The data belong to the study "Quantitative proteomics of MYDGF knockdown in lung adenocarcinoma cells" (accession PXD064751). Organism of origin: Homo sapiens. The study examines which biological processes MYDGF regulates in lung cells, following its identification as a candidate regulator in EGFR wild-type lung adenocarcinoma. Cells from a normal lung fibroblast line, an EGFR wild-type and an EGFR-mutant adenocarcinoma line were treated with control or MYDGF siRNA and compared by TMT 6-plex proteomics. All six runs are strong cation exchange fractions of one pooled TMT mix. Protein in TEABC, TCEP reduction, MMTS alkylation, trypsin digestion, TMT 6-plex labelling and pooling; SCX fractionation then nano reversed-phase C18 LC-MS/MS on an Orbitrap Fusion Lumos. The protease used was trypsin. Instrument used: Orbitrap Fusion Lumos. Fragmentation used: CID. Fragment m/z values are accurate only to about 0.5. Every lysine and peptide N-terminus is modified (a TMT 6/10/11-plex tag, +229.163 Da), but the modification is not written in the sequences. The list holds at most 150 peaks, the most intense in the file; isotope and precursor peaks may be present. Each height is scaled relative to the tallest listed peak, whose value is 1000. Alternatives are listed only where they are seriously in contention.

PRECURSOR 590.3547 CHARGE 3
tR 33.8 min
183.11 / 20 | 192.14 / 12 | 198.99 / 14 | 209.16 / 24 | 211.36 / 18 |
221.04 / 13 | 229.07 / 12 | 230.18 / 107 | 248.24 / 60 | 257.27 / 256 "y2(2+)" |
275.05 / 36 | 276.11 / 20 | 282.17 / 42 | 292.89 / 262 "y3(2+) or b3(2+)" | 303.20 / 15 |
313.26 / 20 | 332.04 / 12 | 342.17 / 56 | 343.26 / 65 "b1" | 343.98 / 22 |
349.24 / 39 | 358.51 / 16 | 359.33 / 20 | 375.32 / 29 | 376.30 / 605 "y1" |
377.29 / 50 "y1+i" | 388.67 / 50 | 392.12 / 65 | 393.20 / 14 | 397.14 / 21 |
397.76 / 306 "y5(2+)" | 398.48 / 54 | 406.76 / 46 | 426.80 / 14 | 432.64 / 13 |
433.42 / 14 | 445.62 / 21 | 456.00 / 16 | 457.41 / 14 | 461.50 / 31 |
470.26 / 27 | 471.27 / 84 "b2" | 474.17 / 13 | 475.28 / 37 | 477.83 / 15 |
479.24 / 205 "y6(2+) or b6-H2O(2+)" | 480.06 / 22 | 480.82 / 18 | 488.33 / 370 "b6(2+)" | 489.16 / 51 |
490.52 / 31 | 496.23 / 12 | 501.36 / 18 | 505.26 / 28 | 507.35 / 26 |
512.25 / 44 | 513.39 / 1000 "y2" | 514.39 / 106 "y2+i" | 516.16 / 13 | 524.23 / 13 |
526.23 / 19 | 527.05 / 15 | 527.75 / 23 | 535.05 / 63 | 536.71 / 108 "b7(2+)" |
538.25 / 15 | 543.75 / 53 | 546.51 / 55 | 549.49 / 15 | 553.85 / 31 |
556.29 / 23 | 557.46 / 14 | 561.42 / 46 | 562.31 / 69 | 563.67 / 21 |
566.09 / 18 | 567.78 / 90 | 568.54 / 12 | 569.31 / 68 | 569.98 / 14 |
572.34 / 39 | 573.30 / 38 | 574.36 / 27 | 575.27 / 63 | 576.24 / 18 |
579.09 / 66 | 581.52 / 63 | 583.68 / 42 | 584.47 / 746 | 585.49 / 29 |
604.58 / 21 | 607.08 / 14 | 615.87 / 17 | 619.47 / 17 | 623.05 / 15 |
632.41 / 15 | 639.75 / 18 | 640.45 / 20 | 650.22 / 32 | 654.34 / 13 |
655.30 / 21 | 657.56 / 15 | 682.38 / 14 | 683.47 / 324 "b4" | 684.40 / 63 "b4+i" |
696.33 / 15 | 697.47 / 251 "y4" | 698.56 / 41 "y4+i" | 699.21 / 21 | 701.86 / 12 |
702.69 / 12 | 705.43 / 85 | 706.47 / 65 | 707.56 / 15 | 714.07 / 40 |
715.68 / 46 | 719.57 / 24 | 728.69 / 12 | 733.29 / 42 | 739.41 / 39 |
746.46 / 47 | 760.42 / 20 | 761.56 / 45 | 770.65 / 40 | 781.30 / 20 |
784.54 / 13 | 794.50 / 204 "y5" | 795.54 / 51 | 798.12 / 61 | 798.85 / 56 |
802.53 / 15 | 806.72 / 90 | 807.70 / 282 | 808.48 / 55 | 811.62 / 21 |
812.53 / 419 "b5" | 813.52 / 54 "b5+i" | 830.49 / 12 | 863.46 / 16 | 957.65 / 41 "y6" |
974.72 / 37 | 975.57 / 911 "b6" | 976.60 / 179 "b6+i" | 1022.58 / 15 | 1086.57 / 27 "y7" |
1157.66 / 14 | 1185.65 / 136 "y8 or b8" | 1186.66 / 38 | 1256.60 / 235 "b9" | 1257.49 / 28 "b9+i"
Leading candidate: LQIVEM(+31.99)PLAHK
Posterior probability: 90%
Also possible: n/a
PTMs: dioxidation on M6; Calculated mass: 1768.0323 Da; Error: +5.6 ppm; Intensity explained: 57%; Cleavages seen: 8 of 10; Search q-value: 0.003; Measured neutral mass: 1768.042 Da; Order not shown by the fragments: I3-V4, L8-A9